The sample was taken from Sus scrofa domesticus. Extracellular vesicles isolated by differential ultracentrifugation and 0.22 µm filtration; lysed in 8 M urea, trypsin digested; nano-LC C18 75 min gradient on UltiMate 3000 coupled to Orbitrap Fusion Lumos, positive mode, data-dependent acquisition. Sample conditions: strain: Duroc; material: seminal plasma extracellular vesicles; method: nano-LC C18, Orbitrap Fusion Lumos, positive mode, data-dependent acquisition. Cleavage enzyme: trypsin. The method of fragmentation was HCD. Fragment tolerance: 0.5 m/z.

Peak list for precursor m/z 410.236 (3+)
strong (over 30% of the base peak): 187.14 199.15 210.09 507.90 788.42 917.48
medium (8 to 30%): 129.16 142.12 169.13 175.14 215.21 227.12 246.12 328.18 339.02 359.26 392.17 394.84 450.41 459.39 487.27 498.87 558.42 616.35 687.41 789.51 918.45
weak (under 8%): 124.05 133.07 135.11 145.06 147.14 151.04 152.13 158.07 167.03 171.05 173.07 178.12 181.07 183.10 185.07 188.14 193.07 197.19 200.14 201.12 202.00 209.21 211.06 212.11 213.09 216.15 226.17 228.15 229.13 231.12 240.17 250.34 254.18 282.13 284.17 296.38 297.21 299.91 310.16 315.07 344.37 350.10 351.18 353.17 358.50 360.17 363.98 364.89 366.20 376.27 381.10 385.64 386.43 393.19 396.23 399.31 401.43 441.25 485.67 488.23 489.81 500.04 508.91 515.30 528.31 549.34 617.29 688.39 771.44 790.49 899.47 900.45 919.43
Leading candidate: ITPETAEKLAR
Est. probability: 99%
Elemental formula: C53H93N15O18; Cleavages seen: 10 of 10; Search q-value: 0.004; Species: Sus scrofa; Neutral mass: 1227.686 Da; Stretches of unproven order: none
Peaks accounted for: y1+ 175.14 | a2+ 187.14 | b2+ 215.21 | y2+ 246.12 | a3+ 284.17 | y9+++ 339.02 | y3+ 359.26 | y3+ 13C 360.17 | y7++ 394.84 | b4+ 441.25 | y8-H2O++ 450.41 | y8++ 459.39 | y4+ 487.27 | y4+ 13C 488.23 | y9-H2O++ 498.87 | y9++ 507.90 | y10++ 558.42 | y5+ 616.35 | y5+ 13C 617.29 | y6+ 687.41 | y6+ 13C 688.39 | y7+ 788.42 | y7+ 13C 789.51 | y8+ 917.48 | y8+ 13C 918.45